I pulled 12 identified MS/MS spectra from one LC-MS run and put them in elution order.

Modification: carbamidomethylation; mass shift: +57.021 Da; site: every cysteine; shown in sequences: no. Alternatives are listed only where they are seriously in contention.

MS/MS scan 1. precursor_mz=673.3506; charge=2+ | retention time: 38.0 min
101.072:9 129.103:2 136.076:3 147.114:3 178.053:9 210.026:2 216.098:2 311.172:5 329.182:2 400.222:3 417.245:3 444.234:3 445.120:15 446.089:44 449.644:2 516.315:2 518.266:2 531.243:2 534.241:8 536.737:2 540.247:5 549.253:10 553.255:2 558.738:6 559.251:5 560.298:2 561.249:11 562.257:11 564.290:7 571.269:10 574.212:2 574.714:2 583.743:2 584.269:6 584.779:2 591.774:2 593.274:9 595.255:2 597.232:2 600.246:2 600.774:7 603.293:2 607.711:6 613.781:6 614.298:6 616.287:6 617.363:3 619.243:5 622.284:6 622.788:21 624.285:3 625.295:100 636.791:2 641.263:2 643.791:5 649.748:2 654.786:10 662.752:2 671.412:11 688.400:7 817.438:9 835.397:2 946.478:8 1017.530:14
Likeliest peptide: LSQAEEATVAQAK - 0.90
Fragment annotation:
147.114: y1
417.245: y4
516.315: y5
617.363: y6
688.400: y7
817.438: y8
946.478: y9
1017.530: y10
329.182: b3
400.222: b4
129.103: y1-H2O
564.290: y11-H2O²⁺
311.172: b3-H2O
101.072: Imm-Q

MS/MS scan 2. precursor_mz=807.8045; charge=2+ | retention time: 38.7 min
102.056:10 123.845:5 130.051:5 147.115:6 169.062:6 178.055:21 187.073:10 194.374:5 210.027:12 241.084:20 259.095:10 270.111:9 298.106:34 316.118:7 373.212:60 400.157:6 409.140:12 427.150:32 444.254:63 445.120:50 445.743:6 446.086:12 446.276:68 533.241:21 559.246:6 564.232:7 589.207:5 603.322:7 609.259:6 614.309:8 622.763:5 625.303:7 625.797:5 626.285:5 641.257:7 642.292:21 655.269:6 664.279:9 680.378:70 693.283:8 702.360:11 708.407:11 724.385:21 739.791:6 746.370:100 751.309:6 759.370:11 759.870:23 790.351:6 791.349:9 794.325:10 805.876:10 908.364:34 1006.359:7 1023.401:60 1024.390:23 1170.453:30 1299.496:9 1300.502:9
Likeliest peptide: EGEEFDNTCCPEK - 0.99
Fragment annotation:
147.115: y1
373.212: y3
533.241: y4
693.283: y5
794.325: y6
908.364: y7
1023.401: y8
1170.453: y9
1299.496: y10
187.073: b2
316.118: b3
1006.359: y8-NH3
641.257: y10-H2O²⁺
169.062: b2-H2O
298.106: b3-H2O
427.150: b4-H2O
102.056: a1
1300.502: y10 isotope

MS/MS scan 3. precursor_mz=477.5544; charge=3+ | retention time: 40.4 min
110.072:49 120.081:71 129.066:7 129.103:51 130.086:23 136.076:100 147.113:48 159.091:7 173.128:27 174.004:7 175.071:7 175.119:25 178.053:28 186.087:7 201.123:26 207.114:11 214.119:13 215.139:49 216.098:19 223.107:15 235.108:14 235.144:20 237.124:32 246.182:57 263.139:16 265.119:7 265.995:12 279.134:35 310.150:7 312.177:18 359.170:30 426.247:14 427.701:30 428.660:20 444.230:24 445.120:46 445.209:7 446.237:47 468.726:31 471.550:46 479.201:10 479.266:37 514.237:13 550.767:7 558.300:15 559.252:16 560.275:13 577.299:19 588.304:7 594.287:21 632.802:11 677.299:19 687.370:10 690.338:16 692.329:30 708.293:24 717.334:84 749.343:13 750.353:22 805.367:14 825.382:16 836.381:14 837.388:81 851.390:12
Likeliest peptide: QDSFVHPANEMR - 0.90
Fragment annotation:
175.119: y1
717.334: y6
359.170: y6²⁺
427.701: y7²⁺
550.767: y9²⁺
594.287: y10²⁺
836.381: y7-H2O
468.726: y8-NH3²⁺
559.252: b5-H2O
216.098: a2
471.550: prec-H2O³⁺
110.072: Imm-H
120.081: Imm-F

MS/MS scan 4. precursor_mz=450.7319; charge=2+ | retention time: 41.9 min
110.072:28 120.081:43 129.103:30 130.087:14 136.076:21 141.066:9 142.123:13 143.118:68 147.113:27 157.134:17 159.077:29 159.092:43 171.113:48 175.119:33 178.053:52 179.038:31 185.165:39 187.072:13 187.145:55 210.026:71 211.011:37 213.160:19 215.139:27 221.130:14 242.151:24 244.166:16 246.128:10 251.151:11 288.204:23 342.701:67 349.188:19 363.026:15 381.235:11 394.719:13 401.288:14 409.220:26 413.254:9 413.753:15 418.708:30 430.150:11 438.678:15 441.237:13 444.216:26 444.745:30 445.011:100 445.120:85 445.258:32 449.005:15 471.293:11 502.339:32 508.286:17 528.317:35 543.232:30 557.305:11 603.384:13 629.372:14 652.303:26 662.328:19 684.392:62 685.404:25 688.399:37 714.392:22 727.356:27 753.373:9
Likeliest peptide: DAWGPGVAK - 0.90
Fragment annotation:
147.113: y1
471.293: y5
528.317: y6
714.392: y7
187.072: b2
129.103: y1-H2O
130.087: y1-NH3
349.188: y7-NH3²⁺
159.077: a2
159.092: Imm-W

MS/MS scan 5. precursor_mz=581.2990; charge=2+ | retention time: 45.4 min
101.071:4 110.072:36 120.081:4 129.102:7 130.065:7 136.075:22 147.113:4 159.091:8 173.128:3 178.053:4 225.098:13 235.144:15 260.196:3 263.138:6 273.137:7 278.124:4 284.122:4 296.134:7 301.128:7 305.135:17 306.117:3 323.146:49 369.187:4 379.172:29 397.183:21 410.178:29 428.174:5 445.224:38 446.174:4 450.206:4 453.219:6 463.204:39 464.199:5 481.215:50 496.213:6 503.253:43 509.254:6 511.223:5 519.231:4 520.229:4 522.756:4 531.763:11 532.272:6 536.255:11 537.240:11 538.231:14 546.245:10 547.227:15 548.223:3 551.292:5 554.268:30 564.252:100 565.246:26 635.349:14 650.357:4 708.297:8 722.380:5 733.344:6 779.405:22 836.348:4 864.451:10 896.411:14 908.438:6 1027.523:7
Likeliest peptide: VGPEGSPYLSR - 0.99
Fragment annotation:
635.349: y5
722.380: y6
779.405: y7
908.438: y8
503.253: y9²⁺
531.763: y10²⁺
522.756: y10-H2O²⁺
129.102: a2
136.075: Imm-Y

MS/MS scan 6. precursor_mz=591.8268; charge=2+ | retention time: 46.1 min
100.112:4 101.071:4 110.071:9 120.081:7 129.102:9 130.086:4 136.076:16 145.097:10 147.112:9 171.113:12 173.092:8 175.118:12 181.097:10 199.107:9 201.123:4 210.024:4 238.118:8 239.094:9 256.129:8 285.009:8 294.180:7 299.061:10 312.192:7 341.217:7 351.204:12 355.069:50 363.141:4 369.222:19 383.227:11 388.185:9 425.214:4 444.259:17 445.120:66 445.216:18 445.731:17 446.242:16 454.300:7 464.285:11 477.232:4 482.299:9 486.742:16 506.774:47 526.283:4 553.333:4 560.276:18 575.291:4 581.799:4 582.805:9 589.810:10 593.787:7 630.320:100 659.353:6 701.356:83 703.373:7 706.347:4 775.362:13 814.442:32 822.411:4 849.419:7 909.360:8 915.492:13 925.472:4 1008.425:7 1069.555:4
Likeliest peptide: LGPTLAPEQTR - 0.99
Fragment annotation:
175.118: y1
630.320: y5
701.356: y6
814.442: y7
915.492: y8
506.774: y9²⁺
1069.555: y10
171.113: b2
482.299: b5
553.333: b6
526.283: y10-H2O²⁺
351.204: b4-H2O
464.285: b5-H2O
454.300: a5
238.118: internal GPT-H2O
256.129: internal GPT
294.180: internal PTL-H2O
312.192: internal PTL
383.227: internal PTLA
101.071: Imm-Q

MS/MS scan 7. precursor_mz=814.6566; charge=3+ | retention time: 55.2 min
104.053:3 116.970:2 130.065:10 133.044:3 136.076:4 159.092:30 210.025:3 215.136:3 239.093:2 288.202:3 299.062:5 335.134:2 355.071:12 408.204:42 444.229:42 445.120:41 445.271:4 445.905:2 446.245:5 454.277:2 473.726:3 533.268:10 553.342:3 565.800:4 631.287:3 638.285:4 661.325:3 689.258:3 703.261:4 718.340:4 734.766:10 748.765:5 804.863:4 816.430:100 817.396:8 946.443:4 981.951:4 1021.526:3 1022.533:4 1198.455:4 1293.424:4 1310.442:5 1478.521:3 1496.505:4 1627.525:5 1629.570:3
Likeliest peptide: ECSEFGHSDTCWMPGQSSPSR - 0.90
Fragment annotation:
533.268: y5
661.325: y6
718.340: y7
408.204: y8²⁺
946.443: y9
473.726: y9²⁺
1310.442: b11
1496.505: b12
748.765: b12²⁺
1478.521: b12-H2O
104.053: Imm-M
133.044: Imm-C(cam)
159.092: Imm-W

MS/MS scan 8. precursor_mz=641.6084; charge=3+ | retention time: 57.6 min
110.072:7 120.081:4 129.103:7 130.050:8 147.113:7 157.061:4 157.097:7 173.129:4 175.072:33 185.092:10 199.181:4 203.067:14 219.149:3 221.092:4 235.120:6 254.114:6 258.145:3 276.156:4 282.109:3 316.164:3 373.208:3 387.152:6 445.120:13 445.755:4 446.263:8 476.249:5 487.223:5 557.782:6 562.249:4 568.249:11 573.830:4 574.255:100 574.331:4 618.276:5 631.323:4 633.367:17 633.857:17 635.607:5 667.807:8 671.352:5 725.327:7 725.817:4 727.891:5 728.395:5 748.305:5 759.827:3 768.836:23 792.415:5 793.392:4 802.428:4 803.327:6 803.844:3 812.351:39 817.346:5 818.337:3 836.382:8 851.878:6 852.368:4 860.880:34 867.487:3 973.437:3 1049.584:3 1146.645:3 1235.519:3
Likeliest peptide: DSPSSDVFDHGSMDGLEK - 0.99
Fragment annotation:
147.113: y1
276.156: y2
446.263: y4
836.382: y8
973.437: y9
487.223: y9²⁺
618.276: y11²⁺
667.807: y12²⁺
725.327: y13²⁺
768.836: y14²⁺
812.351: y15²⁺
860.880: y16²⁺
574.255: y16³⁺
203.067: b2
387.152: b4
129.103: y1-H2O
258.145: y2-H2O
759.827: y14-H2O²⁺
803.844: y15-NH3²⁺
851.878: y16-H2O²⁺
852.368: y16-NH3²⁺
282.109: b3-H2O
817.346: b8-H2O
175.072: a2
635.607: prec-H2O³⁺
157.097: internal SP-CO
185.092: internal SP
110.072: Imm-H
120.081: Imm-F

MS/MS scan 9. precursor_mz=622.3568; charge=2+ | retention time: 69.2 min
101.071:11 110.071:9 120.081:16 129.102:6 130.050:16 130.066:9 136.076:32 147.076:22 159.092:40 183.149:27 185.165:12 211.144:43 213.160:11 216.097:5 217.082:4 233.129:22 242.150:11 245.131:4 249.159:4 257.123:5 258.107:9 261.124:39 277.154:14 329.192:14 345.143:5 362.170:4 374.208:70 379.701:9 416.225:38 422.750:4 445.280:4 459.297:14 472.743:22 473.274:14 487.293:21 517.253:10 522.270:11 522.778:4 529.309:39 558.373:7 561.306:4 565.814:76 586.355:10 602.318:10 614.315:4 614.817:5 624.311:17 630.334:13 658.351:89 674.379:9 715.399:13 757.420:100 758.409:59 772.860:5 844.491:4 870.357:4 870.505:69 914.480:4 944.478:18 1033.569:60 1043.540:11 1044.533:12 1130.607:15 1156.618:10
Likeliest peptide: LPYLVELSPGR - 0.99
Fragment annotation:
329.192: y3
416.225: y4
529.309: y5
658.351: y6
757.420: y7
870.505: y8
1033.569: y9
565.814: y10²⁺
211.144: b2
374.208: b3
487.293: b4
586.355: b5
715.399: b6
183.149: a2
459.297: a4
185.165: internal LV-CO
213.160: internal LV
233.129: internal PY-CO
249.159: internal YL-CO
261.124: internal PY
277.154: internal YL
473.274: internal PYLV
602.318: internal PYLVE
136.076: Imm-Y

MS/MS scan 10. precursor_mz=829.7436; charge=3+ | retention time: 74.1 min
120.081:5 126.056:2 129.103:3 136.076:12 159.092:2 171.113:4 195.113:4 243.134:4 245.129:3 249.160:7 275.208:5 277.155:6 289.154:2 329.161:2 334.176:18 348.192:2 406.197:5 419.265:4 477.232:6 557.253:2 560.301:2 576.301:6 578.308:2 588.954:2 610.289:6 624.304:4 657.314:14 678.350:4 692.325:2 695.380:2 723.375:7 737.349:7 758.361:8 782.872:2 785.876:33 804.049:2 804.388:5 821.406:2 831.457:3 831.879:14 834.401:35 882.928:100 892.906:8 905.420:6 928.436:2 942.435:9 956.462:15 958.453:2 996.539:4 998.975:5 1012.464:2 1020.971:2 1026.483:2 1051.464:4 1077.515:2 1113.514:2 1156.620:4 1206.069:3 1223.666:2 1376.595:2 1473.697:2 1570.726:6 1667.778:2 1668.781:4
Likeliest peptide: VAYIEFPPPPPLDADQMESDKK - 0.99
Fragment annotation:
275.208: y2
737.349: y6
1051.464: y9
1473.697: y13
1570.726: y14
785.876: y14²⁺
1667.778: y15
834.401: y15²⁺
882.928: y16²⁺
956.462: y17²⁺
1020.971: y18²⁺
1077.515: y19²⁺
171.113: b2
334.176: b3
576.301: b5
723.375: b6
129.103: y1-H2O
1012.464: y18-NH3²⁺
996.539: b9-H2O
695.380: a6
195.113: internal PP
243.134: internal IE
245.129: internal FP
249.160: internal YI-CO
277.155: internal YI
348.192: internal AYI
406.197: internal YIE
477.232: internal AYIE
120.081: Imm-F
136.076: Imm-Y
1668.781: y15 isotope

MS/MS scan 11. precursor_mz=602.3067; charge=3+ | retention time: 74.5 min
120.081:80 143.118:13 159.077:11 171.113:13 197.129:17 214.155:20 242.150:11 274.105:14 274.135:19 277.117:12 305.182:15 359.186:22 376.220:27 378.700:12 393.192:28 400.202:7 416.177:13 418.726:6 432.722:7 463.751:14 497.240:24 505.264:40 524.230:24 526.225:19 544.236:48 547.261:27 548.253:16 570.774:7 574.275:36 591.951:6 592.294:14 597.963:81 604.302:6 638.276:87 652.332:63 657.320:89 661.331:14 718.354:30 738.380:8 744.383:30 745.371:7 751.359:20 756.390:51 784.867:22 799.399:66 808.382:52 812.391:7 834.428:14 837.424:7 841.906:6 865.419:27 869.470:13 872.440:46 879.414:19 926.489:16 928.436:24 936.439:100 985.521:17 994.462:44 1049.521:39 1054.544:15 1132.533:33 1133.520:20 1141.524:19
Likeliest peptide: TGDAAQIVIGAGINMAM[Oxidation]R - 0.95; or TGDAAQIVIGAGINM[Oxidation]AMR - 0.05
Fragment annotation for the leading candidate:
393.192: y3
524.230: y4
638.276: y5
751.359: y6
808.382: y7
879.414: y8
936.439: y9
1049.521: y10
159.077: b2
274.105: b3
416.177: b5
544.236: b6
657.320: b7
756.390: b8
869.470: b9
926.489: b10
1054.544: b12
574.275: y5-CH4SO
744.383: y7-CH4SO
872.440: y9-CH4SO
985.521: y10-CH4SO
526.225: b6-H2O
738.380: b8-H2O
242.150: internal IGA

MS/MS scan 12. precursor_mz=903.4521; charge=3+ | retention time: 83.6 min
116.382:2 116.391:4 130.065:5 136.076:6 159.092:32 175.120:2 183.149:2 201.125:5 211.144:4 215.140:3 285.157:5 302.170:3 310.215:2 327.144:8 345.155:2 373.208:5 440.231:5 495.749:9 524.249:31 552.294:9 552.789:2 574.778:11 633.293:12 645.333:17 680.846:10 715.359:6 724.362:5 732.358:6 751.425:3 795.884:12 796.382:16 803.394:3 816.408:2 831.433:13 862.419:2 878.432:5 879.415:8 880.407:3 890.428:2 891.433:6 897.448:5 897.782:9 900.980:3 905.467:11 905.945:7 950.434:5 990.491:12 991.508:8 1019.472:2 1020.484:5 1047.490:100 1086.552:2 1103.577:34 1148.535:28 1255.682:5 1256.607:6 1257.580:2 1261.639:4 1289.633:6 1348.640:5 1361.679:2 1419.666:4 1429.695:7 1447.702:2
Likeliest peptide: LPVSSTYNQLWASLTPASTQQEMR - 0.98
Fragment annotation:
175.120: y1
879.415: y7
950.434: y8
1047.490: y9
524.249: y9²⁺
1148.535: y10
574.778: y10²⁺
1261.639: y11
1348.640: y12
1419.666: y13
803.394: y14²⁺
211.144: b2
310.215: b3
862.419: b8
990.491: b9
1103.577: b10
1289.633: b11
1447.702: b13
1086.552: b10-NH3
1429.695: b13-H2O
183.149: a2
897.448: prec-H2O³⁺
897.782: prec-NH3³⁺
201.125: internal SL
215.140: internal LT
302.170: internal SLT
327.144: internal WAS-H2O
345.155: internal WAS
373.208: internal ASLT
136.076: Imm-Y
159.092: Imm-W

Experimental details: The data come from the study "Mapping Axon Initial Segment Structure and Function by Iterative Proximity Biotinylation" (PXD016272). Sample species: Rattus norvegicus. Biotin-treated DIV14 neurons expressing BirA* fusions; streptavidin bead capture, on-bead reduction, alkylation and trypsin digestion, C18 ZipTip cleanup; nanoLC on 15-cm EasySpray C18, 90-min gradient, Q Exactive Plus data-dependent top-10 HCD, spectral counting. Proteolysis: trypsin. Fragmentation type: HCD.